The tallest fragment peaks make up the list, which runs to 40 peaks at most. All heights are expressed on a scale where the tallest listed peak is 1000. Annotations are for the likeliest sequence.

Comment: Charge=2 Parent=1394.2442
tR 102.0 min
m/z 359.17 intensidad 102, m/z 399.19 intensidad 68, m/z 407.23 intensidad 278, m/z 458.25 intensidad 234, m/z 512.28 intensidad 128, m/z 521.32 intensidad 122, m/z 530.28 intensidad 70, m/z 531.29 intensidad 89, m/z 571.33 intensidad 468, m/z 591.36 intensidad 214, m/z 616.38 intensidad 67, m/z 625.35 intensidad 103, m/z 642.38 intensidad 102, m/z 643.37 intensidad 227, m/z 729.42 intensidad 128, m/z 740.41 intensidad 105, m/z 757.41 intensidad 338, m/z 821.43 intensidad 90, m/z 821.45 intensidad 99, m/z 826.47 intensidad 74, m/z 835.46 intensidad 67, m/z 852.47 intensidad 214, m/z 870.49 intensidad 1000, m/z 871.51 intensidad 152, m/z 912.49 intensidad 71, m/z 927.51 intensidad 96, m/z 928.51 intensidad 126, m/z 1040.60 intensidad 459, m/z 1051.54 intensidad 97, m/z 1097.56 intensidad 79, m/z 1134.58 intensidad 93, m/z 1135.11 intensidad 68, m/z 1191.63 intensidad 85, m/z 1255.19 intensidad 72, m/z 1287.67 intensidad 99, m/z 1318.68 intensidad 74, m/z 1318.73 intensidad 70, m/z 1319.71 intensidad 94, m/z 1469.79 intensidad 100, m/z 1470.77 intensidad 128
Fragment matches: y3 (407.23); y5 (591.36); y7 (821.43); y9 (1051.54); y12 (1318.73); b5 (530.28); b6 (643.37); b7 (757.41); b8 (870.49); b9 (927.51); b10 (1040.60); b15 (1469.79); b25(2+) (1255.19); b5-18 (512.28); b6-18 (625.35); b8-18 (852.47); a7 (729.42)
Peptide matches: {"TITDVINIGIGGSDLGPLMVTEALKPY": "90%"}
Mass error: -1.3 ppm; Cleavages seen: 12 of 26; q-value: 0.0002; From protein: Glucose-6-phosphate isomerase (GPI, P06744); Protein's organism: Homo sapiens

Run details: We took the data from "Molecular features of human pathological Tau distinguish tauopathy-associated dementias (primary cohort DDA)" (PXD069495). Sample from Homo sapiens. Sample conditions: material: cerebral cortex; clinical group: Alzheimer disease; extract: sarkosyl-insoluble fraction. Proteolysis: trypsin. Instrument of acquisition: timsTOF Pro.